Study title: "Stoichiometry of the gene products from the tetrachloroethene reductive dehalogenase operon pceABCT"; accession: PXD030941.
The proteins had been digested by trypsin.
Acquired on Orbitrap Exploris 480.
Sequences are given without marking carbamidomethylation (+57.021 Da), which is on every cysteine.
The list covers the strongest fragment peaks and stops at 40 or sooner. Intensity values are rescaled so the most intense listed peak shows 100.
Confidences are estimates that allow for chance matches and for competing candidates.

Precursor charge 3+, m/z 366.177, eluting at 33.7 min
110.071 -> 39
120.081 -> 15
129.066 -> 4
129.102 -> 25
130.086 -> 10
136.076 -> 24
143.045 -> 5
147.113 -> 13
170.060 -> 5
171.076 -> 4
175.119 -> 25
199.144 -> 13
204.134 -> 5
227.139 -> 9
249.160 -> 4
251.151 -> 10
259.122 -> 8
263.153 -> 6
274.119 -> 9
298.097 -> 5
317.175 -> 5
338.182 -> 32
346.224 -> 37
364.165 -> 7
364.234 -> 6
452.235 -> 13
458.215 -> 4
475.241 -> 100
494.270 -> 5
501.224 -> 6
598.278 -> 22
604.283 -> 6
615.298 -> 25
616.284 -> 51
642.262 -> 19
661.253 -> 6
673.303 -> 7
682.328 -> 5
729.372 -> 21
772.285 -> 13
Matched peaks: y1 175.119, y2 338.182, y4 494.270, immonium H 110.071, immonium Y 136.076
Proposed peptide: YSNTHVGYR
Probability correct: 0.50
Runners-up: none close
Precursor neutral mass: 1095.509 Da